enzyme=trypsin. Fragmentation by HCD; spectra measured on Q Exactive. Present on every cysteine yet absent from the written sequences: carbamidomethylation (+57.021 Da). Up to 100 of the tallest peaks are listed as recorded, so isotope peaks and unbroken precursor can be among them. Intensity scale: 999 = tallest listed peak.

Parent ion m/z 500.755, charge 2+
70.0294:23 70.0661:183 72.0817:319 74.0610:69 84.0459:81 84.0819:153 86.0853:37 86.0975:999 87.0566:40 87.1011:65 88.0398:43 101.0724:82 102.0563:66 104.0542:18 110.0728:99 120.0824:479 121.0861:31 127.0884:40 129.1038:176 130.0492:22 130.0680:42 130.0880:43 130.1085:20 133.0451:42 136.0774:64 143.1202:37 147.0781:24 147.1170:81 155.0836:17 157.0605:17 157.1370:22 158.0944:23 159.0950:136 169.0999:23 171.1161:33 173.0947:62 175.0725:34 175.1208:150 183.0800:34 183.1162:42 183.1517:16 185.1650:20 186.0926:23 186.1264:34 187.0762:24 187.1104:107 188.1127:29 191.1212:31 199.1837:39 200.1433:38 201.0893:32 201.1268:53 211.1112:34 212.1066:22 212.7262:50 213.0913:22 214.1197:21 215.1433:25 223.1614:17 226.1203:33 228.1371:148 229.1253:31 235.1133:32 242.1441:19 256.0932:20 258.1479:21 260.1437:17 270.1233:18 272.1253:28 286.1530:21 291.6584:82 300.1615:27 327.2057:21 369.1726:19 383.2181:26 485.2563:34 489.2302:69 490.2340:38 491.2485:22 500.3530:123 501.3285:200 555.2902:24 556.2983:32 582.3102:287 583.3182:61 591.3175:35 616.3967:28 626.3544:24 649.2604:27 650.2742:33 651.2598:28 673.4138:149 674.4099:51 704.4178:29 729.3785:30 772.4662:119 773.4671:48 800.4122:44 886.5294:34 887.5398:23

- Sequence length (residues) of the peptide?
  8 residues long.

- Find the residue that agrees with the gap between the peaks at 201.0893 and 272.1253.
  Gap 71.0360: alanine (A), residue mass 71.0371.

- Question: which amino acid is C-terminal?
  It is arginine (R).

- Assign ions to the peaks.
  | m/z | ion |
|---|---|
| 175.1208 | y1 +R |
| 485.2563 | y3 +FY |
| 582.3102 | y4 +P |
| 291.6584 | y4^2 |
| 729.3785 | y5 +F |
| 800.4122 | y6 +A |
| 201.0893 | b2 +EA |
| 272.1253 | b3 +A |
| 158.0944 | y1-17 |
| 183.0800 | b2-18 |
| 102.0563 | a1 |
| 173.0947 | a2 |
| 70.0661 | imm(P) |
| 84.0459 | imm(E-18) |
| 120.0824 | imm(F) |
| 136.0774 | imm(Y) |
| 121.0861 | imm(F) 13C |
| 583.3182 | y4 13C |

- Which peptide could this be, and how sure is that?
  EAAFPFYR (prob. 95%)

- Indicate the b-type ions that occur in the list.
  b2 and b3.

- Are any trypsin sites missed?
  No.

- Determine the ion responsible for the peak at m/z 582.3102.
  You are looking at y4 at m/z 582.3102, which corresponds to the last 4 residues (PFYR), charge 1+.